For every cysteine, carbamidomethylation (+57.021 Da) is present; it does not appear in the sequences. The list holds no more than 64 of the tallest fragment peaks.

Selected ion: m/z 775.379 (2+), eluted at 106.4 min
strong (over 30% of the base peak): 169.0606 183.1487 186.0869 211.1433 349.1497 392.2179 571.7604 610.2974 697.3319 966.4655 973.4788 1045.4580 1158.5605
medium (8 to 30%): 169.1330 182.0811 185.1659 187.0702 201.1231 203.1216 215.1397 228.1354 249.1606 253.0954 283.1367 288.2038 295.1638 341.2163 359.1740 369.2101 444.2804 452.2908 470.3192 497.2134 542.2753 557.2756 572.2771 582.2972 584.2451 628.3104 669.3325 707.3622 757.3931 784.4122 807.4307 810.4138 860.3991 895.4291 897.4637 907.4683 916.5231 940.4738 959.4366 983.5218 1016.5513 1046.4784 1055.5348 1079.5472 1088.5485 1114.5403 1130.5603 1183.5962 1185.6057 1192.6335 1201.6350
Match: GQYISPFHDIPIY
Posterior probability: 90%
Modified residues: none | Elemental formula: C75H104N16O20 | Share of listed intensity explained: 40% | Backbone bonds with an ion: 8 of 12 | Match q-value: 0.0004 | Precursor neutral mass: 1548.743 Da | Order not fixed by the main ion series: G1-Q2, S5-F7, H8-D9
Fragment ions:
| m/z | ion |
|---|---|
| 169.0606 | b2-NH3 |
| 182.0811 | y1 |
| 186.0869 | b2 |
| 295.1638 | y2 |
| 349.1497 | b3 |
| 392.2179 | y3 |
| 497.2134 | internal-PFHD |
| 610.2974 | internal-PFHDI |
| 628.3104 | b11++ |
| 757.3931 | y6 |
| 1045.4580 | b9 |
| 1088.5485 | y9 |
| 1130.5603 | a10 |
| 1158.5605 | b10 |
| 1183.5962 | y10-H2O |
| 1201.6350 | y10 |

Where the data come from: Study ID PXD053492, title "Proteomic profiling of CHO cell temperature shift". In terms of species, the sample is from Cricetulus griseus. The sample: strain: CHO-K1 (monoclonal antibody producing); material: cells; medium: SFM-II; treatment: 37 °C (no shift). enzyme=trypsin. Tandem mass spectra were obtained on Orbitrap Eclipse by means of HCD fragmentation.